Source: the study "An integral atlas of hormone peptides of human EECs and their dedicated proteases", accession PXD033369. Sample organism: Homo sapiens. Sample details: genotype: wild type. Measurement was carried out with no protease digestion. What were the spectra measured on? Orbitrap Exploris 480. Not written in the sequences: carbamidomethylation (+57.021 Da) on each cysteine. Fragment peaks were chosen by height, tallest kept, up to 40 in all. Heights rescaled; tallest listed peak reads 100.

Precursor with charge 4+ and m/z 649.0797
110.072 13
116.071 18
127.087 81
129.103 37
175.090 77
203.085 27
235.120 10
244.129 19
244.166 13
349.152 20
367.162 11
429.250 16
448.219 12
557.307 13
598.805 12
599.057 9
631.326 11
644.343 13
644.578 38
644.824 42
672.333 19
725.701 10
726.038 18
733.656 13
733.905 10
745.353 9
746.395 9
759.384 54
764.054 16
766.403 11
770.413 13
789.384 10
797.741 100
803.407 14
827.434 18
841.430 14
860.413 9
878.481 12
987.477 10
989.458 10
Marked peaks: Imm-H (110.072), y1 (116.071), a2 (175.090), b2 (203.085), y2 (244.166), precursor-H2O 4+ (644.578), precursor-NH3 4+ (644.824), y18 3+ (726.038), y19 3+ (764.054), y13 2+ (766.403), y6 (789.384), y20 3+ (797.741), y21 3+ (841.430), y7 (860.413), y8 (989.458)
Proposed peptide: AMTNLRQCSTSKLLEACTFHKP (prob. 90%)
PTMs: only the fixed ones | Calculated monoisotopic mass: 2592.2611 Da | Precursor error: +11.0 ppm | Protein: Serotransferrin (TF, Q29443) | Residues: 683-704 | Organism: Bos taurus | Order taken from the database: L5-S9, T10-L14, C17-H20